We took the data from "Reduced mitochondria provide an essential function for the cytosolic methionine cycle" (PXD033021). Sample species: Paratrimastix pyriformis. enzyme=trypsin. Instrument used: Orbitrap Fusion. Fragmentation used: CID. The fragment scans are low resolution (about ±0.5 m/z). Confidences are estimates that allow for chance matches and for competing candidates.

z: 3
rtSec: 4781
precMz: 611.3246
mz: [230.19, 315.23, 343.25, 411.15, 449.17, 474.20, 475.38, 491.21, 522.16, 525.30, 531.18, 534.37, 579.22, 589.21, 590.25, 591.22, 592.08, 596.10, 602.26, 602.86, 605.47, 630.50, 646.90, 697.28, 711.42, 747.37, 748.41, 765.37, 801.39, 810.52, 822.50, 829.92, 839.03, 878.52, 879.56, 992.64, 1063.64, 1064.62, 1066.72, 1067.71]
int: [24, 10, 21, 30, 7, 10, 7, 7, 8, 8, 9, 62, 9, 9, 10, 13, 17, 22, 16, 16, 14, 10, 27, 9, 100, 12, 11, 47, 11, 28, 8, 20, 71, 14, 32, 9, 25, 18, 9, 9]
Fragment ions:
- y4+, 411.15
- y6++, 449.17
- b2-H2O+, 474.20
- y5-H2O+, 522.16
- y8-H2O++, 525.30
- y8++, 534.37
- b3+, 579.22
- y9++, 592.08
- parent-H2O+++, 605.47
- b8++, 646.90
- b9++, 711.42
- b5-H2O+, 747.37
- b5+, 765.37
- b11-H2O++, 801.39
- b11++, 810.52
- b6+, 822.50
- b12-H2O++, 829.92
- b12++, 839.03
Matches:
1. [+229.1629]-DFSADGLK[+229.1629]EPTGH, probability 0.99
PTMs: a TMT 6/10/11-plex tag on the N-terminus and a TMT 6/10/11-plex tag on K8; Calculated mass: 1830.9518 Da; Cleavages seen: 9 of 12; Protein match: Narbonolide/10-deoxymethynolide synthase PikA1 (PAPYR_8948, A0ABQ8U9J5); Residues: 14085-14097; Species: Paratrimastix pyriformis; Neutral mass: 1830.952 Da